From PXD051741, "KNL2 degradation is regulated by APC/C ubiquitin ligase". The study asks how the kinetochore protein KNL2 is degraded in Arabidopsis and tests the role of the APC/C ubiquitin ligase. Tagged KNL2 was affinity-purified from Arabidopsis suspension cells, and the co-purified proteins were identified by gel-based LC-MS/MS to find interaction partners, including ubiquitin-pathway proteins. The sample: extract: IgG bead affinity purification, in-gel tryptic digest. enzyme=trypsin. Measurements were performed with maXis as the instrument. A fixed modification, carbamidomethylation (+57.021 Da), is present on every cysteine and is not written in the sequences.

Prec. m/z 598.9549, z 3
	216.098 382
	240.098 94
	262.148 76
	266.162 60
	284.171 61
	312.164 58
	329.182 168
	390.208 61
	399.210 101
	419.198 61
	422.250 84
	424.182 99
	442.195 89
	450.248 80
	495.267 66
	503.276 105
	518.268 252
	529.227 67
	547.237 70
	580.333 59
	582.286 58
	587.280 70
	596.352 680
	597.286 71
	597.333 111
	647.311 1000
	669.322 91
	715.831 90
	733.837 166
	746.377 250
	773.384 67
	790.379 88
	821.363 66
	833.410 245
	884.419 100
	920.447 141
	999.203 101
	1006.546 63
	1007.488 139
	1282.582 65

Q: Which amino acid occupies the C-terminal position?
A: Arginine, i.e. R.

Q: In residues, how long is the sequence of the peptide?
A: Residue count: 17.

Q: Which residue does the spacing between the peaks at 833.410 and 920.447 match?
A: Spacing 87.037 -> serine (S), residue mass 87.032.

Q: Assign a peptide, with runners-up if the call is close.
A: SQLPSSSTSSSVEQQSR - 99%

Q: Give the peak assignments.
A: y(2)+ 262.148; y(3)+ 390.208; y(4)+ 518.268; y(5)+ 647.311; y(6)+ 746.377; y(7)+ 833.410; y(8)+ 920.447; y(12)+ 1282.582; y(14)++ 733.837; y(15)++ 790.379; b(2)+ 216.098; b(3)+ 329.182; b(6)-H2O+ 582.286; b(7)-H2O+ 669.322; internal PSSSTS 547.237

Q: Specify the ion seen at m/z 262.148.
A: m/z 262.148, ion y(2)+, the last 2 residues (SR), charge 1+.

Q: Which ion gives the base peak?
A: The ion at m/z 647.311 is y(5)+, corresponding to the last 5 residues (EQQSR), charge 1+.